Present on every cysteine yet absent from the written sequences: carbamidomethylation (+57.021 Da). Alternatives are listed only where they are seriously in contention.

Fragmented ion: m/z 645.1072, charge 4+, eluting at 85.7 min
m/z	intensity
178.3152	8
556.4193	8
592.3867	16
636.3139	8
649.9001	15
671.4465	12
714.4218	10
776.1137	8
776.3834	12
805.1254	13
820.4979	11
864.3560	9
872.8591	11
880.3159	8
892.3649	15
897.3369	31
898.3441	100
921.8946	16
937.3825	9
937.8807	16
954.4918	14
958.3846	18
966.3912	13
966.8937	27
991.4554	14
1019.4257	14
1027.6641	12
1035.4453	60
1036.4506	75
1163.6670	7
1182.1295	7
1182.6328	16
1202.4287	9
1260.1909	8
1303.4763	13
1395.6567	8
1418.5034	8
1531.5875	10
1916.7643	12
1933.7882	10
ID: VVKVIDRLSRDELVKFEPGQSY
How sure: fairly confident
Chemical formula: C116H189N31O35 | Calculated monoisotopic mass: 2576.3962 Da | Precursor mass error: +1.3 ppm | Cleavages seen: 10 of 21 | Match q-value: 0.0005 | Protein match: Collagen alpha-1(VI) chain (COL6A1, P12109) | Position in protein: 638-659 | Species: Homo sapiens | Precursor neutral mass: 2576.400 Da
Peaks accounted for:
1395.6567  z12
776.3834  z13(2+)
954.4918  z16(2+)
1182.1295  z20(2+)
556.4193  c5
671.4465  c6
1027.6641  c9
592.3867  c10(2+)
649.9001  c11(2+)
714.4218  c12(2+)
820.4979  c14(2+)
1163.6670  c20(2+)
776.1137  c20(3+)
805.1254  c21(3+)
1182.6328  z20(2+) isotope

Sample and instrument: The sample material stems from Homo sapiens. Immunoprecipitation with anti-THP+EHP antibody; urea denaturation, TCEP reduction, chloroacetamide alkylation, PNGase F deglycosylation, trypsin/LysC or chymotrypsin digestion, C18 cleanup; Orbitrap Fusion Lumos (CID or EThcD) or Exploris 480 with FAIMS. Recorded for this sample: method: Orbitrap Fusion Lumos, chymotrypsin digest, EThcD. The proteins were cleaved with chymotrypsin. Fragment ions were generated by EThcD.